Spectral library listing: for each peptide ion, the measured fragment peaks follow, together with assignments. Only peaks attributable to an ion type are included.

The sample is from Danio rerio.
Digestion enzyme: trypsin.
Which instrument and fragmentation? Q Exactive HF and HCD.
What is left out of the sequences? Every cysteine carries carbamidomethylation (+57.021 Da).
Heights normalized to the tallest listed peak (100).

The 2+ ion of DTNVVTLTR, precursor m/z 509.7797
Mz:175.119 | ab:9 | assignment:y1
Mz:186.124 | ab:14 | assignment:NV-CO internal
Mz:189.087 | ab:20 | assignment:a2
Mz:198.089 | ab:2 | assignment:TN-H2O internal
Mz:199.072 | ab:15 | assignment:b2-H2O
Mz:214.119 | ab:7 | assignment:NV internal
Mz:216.099 | ab:4 | assignment:TN internal
Mz:217.082 | ab:13 | assignment:b2
Mz:259.140 | ab:4 | assignment:y2-NH3
Mz:276.167 | ab:5 | assignment:y2
Mz:303.129 | ab:3 | assignment:a3
Mz:313.115 | ab:18 | assignment:b3-H2O
Mz:331.125 | ab:26 | assignment:b3
Mz:372.225 | ab:2 | assignment:y3-NH3
Mz:389.251 | ab:7 | assignment:y3
Mz:402.199 | ab:7 | assignment:a4
Mz:412.182 | ab:3 | assignment:b4-H2O
Mz:430.194 | ab:11 | assignment:b4
Mz:452.270 | ab:1 | assignment:y8^2+
Mz:472.287 | ab:3 | assignment:y4-H2O
Mz:490.299 | ab:56 | assignment:y4
Mz:571.359 | ab:3 | assignment:y5-H2O
Mz:572.347 | ab:2 | assignment:y5-NH3
Mz:589.368 | ab:100 | assignment:y5
Mz:688.437 | ab:26 | assignment:y6
Mz:785.454 | ab:5 | assignment:y7-NH3
Mz:802.479 | ab:28 | assignment:y7
Posterior probability: 0.99